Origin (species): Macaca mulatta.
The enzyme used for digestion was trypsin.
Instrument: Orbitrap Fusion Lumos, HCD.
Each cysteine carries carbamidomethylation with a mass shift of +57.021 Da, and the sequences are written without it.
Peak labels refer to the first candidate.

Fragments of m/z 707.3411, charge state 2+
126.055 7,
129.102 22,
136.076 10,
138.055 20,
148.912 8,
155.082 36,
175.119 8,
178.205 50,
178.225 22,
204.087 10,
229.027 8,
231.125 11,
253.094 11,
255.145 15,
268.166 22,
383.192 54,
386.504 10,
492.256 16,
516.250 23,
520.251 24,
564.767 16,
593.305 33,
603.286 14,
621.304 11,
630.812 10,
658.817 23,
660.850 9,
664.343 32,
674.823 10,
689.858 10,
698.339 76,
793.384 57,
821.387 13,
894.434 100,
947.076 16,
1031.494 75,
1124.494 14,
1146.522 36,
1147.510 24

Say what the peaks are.
175.119 is y1+ | 593.305 is y5+ | 664.343 is y6+ | 793.384 is y7+ | 894.434 is y8+ | 1031.494 is y9+ | 516.250 is y9++ | 1146.522 is y10+ | 658.817 is y12++ | 155.082 is b2+ | 268.166 is b3+ | 383.192 is b4+ | 520.251 is b5+ | 621.304 is b6+ | 821.387 is b8+ | 255.145 is y2-NH3+ | 603.286 is b6-H2O+ | 1124.494 is b11-H2O+ | 492.256 is a5+ | 698.339 is prec-H2O++ | 253.094 is internal-DH

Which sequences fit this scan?
PGLDHTEASFSPR, confident, 99%

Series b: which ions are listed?
b2, b3, b4, b5, b6 and b8.

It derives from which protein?
Inter-alpha-trypsin inhibitor heavy chain 4 (ITIH4, F7GAG4), residues 637 to 649.

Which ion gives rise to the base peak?
Peak m/z 894.434 -> y8+: the last 8 residues (TEASFSPR), charge 1+.

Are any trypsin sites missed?
Zero.